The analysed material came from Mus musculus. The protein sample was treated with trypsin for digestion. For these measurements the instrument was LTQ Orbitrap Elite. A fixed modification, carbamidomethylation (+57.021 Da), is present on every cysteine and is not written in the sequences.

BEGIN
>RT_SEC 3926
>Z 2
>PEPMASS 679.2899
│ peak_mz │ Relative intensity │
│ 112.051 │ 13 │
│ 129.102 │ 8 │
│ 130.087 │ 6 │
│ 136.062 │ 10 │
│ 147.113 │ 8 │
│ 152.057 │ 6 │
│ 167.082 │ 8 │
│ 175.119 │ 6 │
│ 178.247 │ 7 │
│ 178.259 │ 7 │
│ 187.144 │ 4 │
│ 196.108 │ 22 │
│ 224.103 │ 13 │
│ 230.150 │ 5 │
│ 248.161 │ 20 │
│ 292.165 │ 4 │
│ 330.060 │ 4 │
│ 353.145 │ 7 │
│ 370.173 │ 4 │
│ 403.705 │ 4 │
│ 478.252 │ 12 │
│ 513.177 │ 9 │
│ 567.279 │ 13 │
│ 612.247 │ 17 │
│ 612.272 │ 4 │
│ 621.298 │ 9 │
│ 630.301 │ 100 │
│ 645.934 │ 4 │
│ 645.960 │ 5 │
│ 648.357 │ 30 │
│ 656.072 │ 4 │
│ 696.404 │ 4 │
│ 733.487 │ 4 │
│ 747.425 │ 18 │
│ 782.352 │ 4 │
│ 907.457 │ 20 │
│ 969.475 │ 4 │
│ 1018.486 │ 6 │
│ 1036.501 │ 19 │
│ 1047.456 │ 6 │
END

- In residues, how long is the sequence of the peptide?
  It contains 12 residues.

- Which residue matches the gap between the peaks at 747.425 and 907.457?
  That is a gap of 160.032, so it matches cysteine (C) with carbamidomethylation (residue mass 160.031).

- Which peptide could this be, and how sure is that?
  GS[Phospho]PECVGLTETK (firm)

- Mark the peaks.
  630.301 (precursor-H3PO4++), 648.357 (y6), 248.161 (y2), 907.457 (y8), 1036.501 (y9), 747.425 (y7), 612.247 (b6-H3PO4), 224.103 (b3-H3PO4), 567.279 (y10++), 478.252 (y4), 513.177 (b5-H3PO4), 129.102 (y1-H2O), 147.113 (y1), 353.145 (b4-H3PO4), 130.087 (y1-NH3), 1018.486 (y9-H2O), 230.150 (y2-H2O), 782.352 (b8-H3PO4)

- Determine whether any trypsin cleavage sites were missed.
  There are none.